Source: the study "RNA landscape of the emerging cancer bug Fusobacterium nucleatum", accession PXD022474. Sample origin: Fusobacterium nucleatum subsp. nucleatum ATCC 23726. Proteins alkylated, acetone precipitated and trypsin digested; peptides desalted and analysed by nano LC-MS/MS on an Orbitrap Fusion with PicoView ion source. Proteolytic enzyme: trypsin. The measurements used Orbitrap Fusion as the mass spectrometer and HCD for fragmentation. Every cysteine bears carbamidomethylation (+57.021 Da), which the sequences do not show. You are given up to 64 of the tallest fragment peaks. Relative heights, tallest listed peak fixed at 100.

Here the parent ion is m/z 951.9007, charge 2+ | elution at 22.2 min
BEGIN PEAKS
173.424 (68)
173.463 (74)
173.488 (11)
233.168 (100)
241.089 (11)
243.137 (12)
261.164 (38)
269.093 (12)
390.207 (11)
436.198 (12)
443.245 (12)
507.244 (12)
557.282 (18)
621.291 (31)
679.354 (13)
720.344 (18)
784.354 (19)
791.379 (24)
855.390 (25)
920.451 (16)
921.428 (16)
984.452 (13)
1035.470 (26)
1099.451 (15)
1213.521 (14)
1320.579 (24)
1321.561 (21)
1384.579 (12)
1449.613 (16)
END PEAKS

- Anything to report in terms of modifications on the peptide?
  Yes, the peptide is modified: oxidation on M14.

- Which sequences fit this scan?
  1) FIEEGNNDEAYNAM[Oxidation]NR (0.99)

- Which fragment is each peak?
  233.168: a2
261.164: b2
390.207: b3
436.198: y3
443.245: y4-CH4SO
507.244: y4
621.291: y5
784.354: y6
855.390: y7
984.452: y8
1035.470: y9-CH4SO
1099.451: y9
1213.521: y10
1320.579: y12-CH4SO
1384.579: y12
1449.613: b13-H2O

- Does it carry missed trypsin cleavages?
  There are none.

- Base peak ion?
  Identity of m/z 233.168: a2 - the first 2 residues (FI), charge 1+, minus CO.

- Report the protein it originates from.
  Iron permease FTR1 family (HMPREF0397_0431, D5RB46), residues 57 to 72.